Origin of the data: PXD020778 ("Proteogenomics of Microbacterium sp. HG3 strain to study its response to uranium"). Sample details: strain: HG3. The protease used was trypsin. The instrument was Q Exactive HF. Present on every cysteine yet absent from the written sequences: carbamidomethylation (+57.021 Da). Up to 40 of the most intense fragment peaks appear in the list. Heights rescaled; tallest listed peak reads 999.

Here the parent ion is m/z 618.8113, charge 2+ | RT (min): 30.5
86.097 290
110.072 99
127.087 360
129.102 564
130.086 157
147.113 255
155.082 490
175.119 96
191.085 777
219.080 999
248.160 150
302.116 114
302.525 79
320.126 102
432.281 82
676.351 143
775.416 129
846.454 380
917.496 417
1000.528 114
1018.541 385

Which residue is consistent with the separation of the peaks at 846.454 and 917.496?
Gap 71.042: alanine (A), residue mass 71.037.

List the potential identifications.
M[+15.9949]ATAAVDELATK
ID confidence: secure, 99%

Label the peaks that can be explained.
imm. L/I (86.097), y1-H2O (129.102), y1-NH3 (130.086), y1 (147.113), b2-CH4SO (155.082), a2 (191.085), b2 (219.080), y2 (248.160), b3-H2O (302.116), b3 (320.126), y4 (432.281), y6 (676.351), y7 (775.416), y8 (846.454), y9 (917.496), y10-H2O (1000.528), y10 (1018.541)

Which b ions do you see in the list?
b2 and b3.

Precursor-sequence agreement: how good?
The theoretical value, m/z 618.8107, yields a relative error of +1.0 ppm.